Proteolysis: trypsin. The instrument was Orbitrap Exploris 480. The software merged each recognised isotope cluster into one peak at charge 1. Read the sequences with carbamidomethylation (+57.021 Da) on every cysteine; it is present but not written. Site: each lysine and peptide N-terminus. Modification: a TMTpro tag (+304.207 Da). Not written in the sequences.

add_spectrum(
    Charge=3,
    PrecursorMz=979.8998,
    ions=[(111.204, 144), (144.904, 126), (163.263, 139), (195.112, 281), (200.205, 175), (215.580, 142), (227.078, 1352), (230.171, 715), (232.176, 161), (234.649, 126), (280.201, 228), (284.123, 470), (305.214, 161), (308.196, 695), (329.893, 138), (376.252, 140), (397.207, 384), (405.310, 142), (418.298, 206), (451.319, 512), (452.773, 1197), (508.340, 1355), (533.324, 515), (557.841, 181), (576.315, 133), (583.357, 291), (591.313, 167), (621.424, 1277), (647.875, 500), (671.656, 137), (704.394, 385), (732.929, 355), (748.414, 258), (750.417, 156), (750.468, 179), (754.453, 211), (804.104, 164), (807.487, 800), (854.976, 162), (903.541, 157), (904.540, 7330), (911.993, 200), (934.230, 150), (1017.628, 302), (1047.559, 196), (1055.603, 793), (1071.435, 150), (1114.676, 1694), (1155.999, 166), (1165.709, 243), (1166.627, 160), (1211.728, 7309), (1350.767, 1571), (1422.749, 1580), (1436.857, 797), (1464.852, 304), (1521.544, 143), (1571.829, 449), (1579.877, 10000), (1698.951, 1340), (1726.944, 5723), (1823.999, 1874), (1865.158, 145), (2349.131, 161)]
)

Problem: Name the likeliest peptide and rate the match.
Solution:
#1 LN[Deamidated]KEAEGLDFPPLPGELGK, confident

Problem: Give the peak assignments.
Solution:
* 195.112 = int. PP
* 284.123 = int. PGE
* 305.214 = intact tag
* 308.196 = int. PPL
* 397.207 = int. LPGE
* 418.298 = b1
* 451.319 = y1
* 452.773 = y6 2+
* 508.340 = y2
* 533.324 = b2
* 557.841 = y8 2+
* 583.357 = b5 2+
* 591.313 = int. PPLPGE
* 621.424 = y3
* 647.875 = b6 2+
* 732.929 = b8 2+
* 748.414 = int. N[Deamidated]KEA
* 750.468 = y4
* 807.487 = y5
* 854.976 = b10-H2O 2+
* 904.540 = y6
* 1017.628 = y7
* 1114.676 = y8
* 1165.709 = b5
* 1211.728 = y9
* 1436.857 = a8
* 1464.852 = b8
* 1579.877 = b9
* 1698.951 = a10
* 1726.944 = b10
* 1823.999 = b11

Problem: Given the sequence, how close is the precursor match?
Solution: Calculated m/z: 979.8966; error: +3.2 ppm.